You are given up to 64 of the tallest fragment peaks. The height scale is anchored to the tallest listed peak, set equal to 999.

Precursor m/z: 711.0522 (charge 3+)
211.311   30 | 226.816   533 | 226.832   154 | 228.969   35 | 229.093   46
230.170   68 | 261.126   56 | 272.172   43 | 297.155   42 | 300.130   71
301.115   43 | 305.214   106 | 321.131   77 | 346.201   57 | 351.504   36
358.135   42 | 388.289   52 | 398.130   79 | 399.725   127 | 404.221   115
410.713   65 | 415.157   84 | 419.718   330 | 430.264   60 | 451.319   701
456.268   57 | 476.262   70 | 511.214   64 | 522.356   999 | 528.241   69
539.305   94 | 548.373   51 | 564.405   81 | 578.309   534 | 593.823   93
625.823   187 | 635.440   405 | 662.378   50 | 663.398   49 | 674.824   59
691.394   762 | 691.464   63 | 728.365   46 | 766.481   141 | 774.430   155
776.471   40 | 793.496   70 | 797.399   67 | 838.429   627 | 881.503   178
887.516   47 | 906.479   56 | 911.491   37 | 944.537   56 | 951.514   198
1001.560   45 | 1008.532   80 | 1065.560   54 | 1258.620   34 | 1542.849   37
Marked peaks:
451.32: y1
522.36: y2
635.44: y3
766.48: y4
881.50: y5
578.31: b3
691.39: b4
838.43: b5
951.51: b6
1008.53: b7
1065.56: b8
774.43: b5-CH4SO
887.52: b6-CH4SO
944.54: b7-CH4SO
1001.56: b8-CH4SO
663.40: a4
229.09: internal-GGN
261.13: internal-IM(ox)
300.13: internal-GGNA
301.12: internal-NAD
358.14: internal-GNAD
305.21: whole tag
Peptide call: (tmtpro)-GTDIM(ox)LGGNADMLAK(tmtpro)
Certainty: 99%
Chemical formula: C78[13C]14H157N19[15N]4O29S2
Monoisotopic mass: 2130.1310 Da
Cleavages seen: 11 of 14
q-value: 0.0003
From protein: Protein translocase subunit SecA (secA, Q6MR29)
Position in protein: 492-506

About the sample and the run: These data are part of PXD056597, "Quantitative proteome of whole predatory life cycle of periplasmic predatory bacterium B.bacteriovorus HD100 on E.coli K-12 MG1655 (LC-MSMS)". Sampled organism(s): Bdellovibrio bacteriovorus HD100. Experimental condition: strain: HD100 and K-12 MG1655; material: cell pellet; genotype: wild type; medium: Ca/HEPES buffer. Enzyme used for proteolysis: trypsin. MS instrument: Orbitrap Fusion Lumos.